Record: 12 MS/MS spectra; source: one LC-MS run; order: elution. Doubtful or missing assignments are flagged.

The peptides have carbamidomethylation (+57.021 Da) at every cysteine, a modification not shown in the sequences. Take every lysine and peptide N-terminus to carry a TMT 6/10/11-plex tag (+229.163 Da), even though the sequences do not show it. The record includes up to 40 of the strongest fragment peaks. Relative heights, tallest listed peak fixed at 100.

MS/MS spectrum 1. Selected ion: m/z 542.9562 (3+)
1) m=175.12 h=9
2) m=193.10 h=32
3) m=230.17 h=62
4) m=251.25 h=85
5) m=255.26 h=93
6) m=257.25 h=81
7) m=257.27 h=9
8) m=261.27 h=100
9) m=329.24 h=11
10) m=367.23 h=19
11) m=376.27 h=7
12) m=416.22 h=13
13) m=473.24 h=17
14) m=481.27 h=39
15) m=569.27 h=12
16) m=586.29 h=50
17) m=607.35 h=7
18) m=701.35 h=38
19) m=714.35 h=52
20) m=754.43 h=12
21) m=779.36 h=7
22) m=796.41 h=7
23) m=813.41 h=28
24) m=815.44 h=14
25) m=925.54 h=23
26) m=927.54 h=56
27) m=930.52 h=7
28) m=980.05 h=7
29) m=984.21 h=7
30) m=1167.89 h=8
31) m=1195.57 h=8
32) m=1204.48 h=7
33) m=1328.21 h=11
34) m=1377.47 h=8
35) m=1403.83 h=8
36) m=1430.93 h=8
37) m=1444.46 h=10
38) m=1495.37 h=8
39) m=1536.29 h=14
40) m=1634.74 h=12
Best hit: unidentified

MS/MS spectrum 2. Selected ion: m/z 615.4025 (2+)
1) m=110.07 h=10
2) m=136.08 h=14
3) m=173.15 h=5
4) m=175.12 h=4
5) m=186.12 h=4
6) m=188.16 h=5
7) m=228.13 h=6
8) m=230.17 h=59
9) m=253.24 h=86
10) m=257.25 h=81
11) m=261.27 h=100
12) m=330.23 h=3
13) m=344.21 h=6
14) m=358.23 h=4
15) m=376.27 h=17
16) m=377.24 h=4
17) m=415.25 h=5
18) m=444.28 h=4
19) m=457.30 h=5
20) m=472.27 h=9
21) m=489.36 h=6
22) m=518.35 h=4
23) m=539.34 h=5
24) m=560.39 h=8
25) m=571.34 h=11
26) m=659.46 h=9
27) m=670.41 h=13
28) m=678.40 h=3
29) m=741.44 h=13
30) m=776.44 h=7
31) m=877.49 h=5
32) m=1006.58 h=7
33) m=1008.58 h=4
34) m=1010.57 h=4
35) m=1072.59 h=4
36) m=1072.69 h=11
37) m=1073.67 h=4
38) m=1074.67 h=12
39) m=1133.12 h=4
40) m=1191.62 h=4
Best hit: NQVVAIK
Reliability: probable
Runners-up: -
Matched peaks: 230.17 [whole tag]; 376.27 [y1]; 741.44 [b5]; 670.41 [b4]; 571.34 [b3]; 472.27 [b2]; 659.46 [y4]; 560.39 [y3]; 489.36 [y2]; 344.21 [b1]; 444.28 [a2]; 330.23 [y4++]

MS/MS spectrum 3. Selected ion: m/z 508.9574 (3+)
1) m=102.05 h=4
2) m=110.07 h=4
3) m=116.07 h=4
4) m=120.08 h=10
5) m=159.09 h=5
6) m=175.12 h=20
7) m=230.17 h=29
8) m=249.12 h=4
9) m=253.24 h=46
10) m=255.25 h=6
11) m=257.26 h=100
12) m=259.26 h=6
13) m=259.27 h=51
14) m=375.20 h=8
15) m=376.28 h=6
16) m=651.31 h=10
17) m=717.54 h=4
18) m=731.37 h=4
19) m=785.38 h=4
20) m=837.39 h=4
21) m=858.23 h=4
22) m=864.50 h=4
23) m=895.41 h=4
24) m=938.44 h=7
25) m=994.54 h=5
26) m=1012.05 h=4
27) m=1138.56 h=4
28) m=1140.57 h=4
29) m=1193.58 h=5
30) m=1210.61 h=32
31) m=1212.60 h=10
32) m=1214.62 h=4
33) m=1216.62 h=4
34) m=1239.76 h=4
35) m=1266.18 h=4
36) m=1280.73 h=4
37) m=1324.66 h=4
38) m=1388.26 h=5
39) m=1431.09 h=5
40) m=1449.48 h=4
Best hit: KTWFEAER
Reliability: probable
Runners-up: -
Matched peaks: 230.17 [whole tag]; 175.12 [y1]; 120.08 [F immonium]; 651.31 [y5]; 375.20 [y3]; 938.44 [y7]; 159.09 [W immonium]; 837.39 [y6]; 102.05 [E immonium]

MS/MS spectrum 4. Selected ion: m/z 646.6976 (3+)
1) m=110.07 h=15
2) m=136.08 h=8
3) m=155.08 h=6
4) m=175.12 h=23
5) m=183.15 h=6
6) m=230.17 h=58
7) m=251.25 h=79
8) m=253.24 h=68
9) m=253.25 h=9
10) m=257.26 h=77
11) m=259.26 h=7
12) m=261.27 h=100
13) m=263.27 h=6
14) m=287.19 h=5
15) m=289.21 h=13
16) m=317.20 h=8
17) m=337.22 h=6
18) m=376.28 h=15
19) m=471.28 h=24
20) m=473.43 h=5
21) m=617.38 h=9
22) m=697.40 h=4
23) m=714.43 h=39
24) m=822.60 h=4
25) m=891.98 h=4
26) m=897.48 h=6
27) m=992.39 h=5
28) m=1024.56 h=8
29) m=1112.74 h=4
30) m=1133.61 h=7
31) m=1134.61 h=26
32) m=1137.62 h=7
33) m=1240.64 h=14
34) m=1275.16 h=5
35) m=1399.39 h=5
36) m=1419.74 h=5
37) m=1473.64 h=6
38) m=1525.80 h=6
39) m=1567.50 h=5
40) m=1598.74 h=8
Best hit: no peptide assigned

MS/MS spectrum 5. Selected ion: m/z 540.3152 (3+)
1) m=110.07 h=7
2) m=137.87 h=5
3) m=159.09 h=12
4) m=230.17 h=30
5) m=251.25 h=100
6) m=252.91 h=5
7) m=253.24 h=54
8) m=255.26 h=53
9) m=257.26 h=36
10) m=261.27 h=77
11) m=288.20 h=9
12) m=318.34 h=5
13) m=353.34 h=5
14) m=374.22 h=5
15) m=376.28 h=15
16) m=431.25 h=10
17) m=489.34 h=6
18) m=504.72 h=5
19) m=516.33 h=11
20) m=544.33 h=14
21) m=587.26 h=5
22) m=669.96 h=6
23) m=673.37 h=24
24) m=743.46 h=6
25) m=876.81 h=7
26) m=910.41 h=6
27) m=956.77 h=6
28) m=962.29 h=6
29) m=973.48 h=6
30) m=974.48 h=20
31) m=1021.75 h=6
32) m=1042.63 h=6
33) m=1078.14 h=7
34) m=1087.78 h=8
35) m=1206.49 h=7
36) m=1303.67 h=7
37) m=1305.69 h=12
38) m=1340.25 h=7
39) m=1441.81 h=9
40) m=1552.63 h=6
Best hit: GSGIEWDLRK
Reliability: probable
Runners-up: -
Matched peaks: 230.17 [whole tag]; 673.37 [b5]; 974.48 [b7]; 376.28 [y1]; 544.33 [b4]; 159.09 [W immonium]; 516.33 [a4]; 431.25 [b3]; 743.46 [y4-NH3]; 374.22 [b2]

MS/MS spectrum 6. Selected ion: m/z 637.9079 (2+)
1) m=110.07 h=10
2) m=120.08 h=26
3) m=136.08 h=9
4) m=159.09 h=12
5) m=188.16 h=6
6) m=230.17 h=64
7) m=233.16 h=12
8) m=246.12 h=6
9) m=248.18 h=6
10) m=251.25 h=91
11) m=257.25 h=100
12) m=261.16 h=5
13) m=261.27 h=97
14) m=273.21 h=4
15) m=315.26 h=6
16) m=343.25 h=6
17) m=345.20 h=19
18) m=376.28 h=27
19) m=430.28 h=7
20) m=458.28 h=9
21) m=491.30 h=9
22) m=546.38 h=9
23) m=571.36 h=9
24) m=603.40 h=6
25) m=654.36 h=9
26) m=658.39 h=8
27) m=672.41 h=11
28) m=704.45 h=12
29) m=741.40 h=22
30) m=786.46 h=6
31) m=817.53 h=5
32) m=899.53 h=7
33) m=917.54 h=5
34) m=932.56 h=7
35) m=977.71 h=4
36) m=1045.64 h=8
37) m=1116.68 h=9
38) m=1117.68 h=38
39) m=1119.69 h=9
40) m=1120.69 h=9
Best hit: IDLTNLK
Reliability: favoured
Runners-up: DILSAGLK [outside chance]
Different peptides fit this precursor.
Matched peaks (top candidate): 230.17 [whole tag]; 376.28 [y1]; 704.45 [y4]; 672.41 [b4]; 571.36 [b3]; 458.28 [b2]; 430.28 [a2]; 899.53 [b6]; 932.56 [y6]; 786.46 [b5]; 343.25 [b1]; 315.26 [a1]; 603.40 [y3]; 817.53 [y5]

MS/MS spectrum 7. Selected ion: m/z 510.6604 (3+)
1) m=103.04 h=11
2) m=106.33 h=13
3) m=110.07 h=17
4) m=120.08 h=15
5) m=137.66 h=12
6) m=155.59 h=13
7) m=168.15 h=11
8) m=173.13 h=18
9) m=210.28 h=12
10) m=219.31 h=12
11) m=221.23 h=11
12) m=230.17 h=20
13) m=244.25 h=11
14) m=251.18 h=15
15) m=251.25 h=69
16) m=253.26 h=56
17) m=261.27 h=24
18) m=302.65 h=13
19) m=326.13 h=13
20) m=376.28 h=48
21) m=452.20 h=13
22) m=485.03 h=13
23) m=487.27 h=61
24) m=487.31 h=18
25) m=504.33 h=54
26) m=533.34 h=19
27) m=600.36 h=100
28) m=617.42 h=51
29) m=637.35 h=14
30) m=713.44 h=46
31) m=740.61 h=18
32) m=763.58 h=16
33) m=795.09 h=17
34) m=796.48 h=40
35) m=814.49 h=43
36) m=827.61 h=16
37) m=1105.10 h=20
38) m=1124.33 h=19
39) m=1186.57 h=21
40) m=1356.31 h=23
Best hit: QELITVLQK
Reliability: secure
Runners-up: -
Matched peaks: 600.36 [b3]; 487.27 [b2]; 504.33 [y2]; 617.42 [y3]; 376.28 [y1]; 713.44 [b4]; 814.49 [b5]; 796.48 [b5-H2O]; 230.17 [whole tag]; 487.31 [y2-NH3]

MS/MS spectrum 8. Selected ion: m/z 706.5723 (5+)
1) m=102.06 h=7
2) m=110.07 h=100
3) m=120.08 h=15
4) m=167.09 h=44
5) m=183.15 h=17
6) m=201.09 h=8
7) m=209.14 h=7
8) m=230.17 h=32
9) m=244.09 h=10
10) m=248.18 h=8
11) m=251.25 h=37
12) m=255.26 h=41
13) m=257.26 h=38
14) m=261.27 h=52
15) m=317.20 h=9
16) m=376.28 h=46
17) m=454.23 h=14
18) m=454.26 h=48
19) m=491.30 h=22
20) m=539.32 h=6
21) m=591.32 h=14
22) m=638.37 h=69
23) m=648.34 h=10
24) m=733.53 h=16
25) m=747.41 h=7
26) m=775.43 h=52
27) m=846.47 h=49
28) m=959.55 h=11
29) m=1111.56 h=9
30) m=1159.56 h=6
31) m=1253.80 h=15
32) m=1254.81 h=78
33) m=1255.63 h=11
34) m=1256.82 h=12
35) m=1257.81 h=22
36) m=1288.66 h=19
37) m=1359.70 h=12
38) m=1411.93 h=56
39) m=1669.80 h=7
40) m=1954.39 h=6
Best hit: no reliable match

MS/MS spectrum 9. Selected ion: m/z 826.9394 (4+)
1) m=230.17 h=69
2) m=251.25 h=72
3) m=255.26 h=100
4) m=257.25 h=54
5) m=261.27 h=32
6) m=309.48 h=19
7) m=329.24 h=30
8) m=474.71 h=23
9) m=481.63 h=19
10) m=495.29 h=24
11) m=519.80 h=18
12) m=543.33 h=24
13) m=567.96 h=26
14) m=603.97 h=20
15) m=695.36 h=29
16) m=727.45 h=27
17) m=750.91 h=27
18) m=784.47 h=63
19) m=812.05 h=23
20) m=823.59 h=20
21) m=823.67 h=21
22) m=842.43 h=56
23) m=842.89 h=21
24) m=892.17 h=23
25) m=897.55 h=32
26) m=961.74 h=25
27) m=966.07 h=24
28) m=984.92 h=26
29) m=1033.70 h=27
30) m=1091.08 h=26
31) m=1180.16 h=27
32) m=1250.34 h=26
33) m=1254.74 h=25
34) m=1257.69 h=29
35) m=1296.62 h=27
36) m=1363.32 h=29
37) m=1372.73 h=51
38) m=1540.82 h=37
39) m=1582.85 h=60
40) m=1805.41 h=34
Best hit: no confident match

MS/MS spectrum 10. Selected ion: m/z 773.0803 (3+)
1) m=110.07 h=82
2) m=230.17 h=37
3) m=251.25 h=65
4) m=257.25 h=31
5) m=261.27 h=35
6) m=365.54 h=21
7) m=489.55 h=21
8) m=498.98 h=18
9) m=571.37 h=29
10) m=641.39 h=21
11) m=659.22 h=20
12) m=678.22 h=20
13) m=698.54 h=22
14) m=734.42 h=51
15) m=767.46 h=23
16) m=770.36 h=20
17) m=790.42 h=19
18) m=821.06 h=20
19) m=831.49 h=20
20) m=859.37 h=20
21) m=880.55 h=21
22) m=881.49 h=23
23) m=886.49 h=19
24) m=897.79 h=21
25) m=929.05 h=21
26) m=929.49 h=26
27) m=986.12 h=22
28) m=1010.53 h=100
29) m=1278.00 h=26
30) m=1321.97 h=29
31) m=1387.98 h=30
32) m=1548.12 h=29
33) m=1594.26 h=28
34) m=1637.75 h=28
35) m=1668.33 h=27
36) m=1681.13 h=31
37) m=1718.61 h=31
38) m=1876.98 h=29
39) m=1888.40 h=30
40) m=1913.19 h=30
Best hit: LEVYFEHLQAFGYDK
Reliability: uncertain
Runners-up: -
Matched peaks: 1010.53 [b6]; 110.07 [H immonium]; 734.42 [b4]; 230.17 [whole tag]; 571.37 [b3]; 929.49 [y6]; 881.49 [b5]

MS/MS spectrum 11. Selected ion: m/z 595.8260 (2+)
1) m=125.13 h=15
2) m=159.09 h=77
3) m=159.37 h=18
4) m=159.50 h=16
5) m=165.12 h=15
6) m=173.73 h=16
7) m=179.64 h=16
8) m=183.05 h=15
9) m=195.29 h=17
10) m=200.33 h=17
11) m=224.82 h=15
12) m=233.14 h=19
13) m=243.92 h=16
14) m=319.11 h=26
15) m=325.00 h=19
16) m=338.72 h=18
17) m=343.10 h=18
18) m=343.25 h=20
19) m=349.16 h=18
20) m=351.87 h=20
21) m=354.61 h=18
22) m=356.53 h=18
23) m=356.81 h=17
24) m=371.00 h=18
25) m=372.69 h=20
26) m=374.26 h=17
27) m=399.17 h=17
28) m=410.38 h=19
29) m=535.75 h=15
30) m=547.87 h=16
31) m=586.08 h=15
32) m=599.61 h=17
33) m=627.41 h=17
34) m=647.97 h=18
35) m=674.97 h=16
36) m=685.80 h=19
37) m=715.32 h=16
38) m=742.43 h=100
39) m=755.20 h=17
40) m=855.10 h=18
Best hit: LLGNDIWM
Reliability: outside chance
Runners-up: -
Matched peaks: 742.43 [b5]; 159.09 [W immonium]; 343.25 [b1]; 627.41 [b4]

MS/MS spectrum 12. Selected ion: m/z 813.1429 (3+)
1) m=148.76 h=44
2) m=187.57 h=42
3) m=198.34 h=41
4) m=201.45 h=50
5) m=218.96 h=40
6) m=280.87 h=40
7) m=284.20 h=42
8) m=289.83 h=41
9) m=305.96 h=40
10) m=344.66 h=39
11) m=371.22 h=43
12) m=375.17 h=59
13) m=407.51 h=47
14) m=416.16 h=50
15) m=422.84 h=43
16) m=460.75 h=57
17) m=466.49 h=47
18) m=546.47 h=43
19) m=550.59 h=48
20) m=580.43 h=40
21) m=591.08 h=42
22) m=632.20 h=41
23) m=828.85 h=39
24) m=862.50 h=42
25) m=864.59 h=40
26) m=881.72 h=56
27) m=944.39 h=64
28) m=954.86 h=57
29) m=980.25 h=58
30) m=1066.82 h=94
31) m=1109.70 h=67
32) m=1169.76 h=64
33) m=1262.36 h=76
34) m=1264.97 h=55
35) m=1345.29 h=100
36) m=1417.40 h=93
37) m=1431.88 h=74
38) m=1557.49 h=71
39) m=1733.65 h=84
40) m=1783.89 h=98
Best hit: none found

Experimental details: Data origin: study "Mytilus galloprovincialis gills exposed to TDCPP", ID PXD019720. organism=Mytilus galloprovincialis. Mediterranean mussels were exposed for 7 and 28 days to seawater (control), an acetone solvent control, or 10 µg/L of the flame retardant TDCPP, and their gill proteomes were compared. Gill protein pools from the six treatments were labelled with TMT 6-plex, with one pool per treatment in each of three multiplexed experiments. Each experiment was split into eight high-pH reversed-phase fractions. Experimental condition: run type: fraction series; material: gills; mixed conditions: control, solvent control (acetone) and TDCPP 10 µg/L at 7 and 28 days; extract: high pH reversed-phase peptide fraction; fraction: fraction 6. Digestion protease: trypsin. Measurements were performed with LTQ Orbitrap Elite as the instrument.